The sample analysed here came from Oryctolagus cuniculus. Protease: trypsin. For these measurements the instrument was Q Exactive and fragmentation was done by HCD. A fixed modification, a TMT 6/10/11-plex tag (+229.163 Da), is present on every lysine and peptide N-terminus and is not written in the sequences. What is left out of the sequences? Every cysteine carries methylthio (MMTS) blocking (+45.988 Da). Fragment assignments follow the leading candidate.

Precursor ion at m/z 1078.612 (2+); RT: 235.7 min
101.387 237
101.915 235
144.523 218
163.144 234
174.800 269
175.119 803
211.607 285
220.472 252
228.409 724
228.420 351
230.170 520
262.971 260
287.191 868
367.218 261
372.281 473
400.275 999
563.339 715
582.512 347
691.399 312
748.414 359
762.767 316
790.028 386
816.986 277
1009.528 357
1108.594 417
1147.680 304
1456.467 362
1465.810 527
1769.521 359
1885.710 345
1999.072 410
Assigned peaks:
175.119,y1
1147.680,y10
1465.810,y13
287.191,b1
400.275,b2
563.339,b3
691.399,b4
748.414,b5
1009.528,b7
1108.594,b8
372.281,a2
230.170,whole tag
Candidate peptides:
#1 GLYQGFNVSVQGIIIYR 0.99
Modified residues: only the fixed ones | Calculated mass: 2155.1993 Da | Matched intensity: 52% | Backbone bonds with an ion: 8 of 16 | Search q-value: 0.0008 | Neutral mass: 2155.209 Da | Order taken from the database: F6-N7, S9-Y16